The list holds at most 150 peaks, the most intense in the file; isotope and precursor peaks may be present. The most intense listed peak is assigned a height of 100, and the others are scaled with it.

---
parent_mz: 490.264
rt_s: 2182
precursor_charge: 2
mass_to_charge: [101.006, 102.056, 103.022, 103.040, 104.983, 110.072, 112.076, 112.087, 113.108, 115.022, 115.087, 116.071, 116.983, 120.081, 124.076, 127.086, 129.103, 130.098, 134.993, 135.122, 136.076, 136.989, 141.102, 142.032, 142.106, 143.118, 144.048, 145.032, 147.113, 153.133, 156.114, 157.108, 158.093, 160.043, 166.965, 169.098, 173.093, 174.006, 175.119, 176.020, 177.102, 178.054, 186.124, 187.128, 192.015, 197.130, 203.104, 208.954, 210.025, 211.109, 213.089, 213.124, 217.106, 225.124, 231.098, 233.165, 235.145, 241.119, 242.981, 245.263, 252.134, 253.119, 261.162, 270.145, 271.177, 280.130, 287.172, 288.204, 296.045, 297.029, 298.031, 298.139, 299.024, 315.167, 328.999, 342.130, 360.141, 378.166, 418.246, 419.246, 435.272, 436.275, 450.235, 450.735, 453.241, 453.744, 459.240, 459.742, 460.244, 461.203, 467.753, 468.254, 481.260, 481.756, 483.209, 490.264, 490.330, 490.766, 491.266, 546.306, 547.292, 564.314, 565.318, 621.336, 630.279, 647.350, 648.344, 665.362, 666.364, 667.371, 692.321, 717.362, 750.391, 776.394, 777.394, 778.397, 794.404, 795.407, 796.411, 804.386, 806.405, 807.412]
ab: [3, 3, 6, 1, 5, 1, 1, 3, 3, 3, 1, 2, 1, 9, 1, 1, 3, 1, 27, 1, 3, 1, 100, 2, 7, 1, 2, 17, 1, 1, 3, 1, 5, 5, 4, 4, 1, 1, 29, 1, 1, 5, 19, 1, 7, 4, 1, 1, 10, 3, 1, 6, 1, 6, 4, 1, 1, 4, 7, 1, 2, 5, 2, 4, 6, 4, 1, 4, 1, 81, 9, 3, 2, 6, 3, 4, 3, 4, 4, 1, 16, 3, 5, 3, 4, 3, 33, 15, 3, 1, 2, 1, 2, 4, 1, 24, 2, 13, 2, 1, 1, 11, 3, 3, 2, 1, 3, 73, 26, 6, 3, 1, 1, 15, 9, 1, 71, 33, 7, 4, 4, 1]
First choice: [+57.0215]-KETEFLR
Reliability: low, 55%
Close rivals: K[+57.0215]ETEFLR [very low, 30%]
The fragments leave the site open.
Measured neutral mass: 978.513 Da
Fragment matches for the leading candidate:
665.362  y(5)
794.404  y(6)
795.407  y(6) iso1
175.119  y(1)
666.364  y(5) iso1
490.264  p 2+
186.124  b(1)
435.272  y(3)
776.394  y(6)-H2O
490.766  p 2+ iso1
564.314  y(4)
777.394  y(6)-H2O iso1
120.081  imm(F)
796.411  y(6) iso2
271.177  y(2)-NH3
667.371  y(5) iso2
315.167  b(2)
158.093  y(1)-NH3
418.246  y(3)-NH3
378.166  internal TEF
342.130  internal ETE-H2O
288.204  y(2)
481.756  p-NH3 2+
565.318  y(4) iso1
436.275  y(3) iso1
360.141  internal ETE
112.087  imm(R-NH3)
692.321  b(5)
102.056  imm(E)
298.139  b(2)-NH3
491.266  p 2+ iso2
481.260  p-H2O 2+
287.172  a(2)
647.350  y(5)-H2O
419.246  y(3)-NH3 iso1
778.397  y(6)-H2O iso2
547.292  y(4)-NH3
546.306  y(4)-H2O
187.128  b(1) iso1
157.108  y(1)-H2O

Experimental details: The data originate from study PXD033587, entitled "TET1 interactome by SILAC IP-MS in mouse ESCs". Organism of origin: Mus musculus. Sample details: material: embryonic stem cells; silac mix: Tet1 FLAG IP (light) vs empty vector IP (heavy). Protease: trypsin. The peptide ions were fragmented by HCD; the mass spectrometer was LTQ Orbitrap Velos.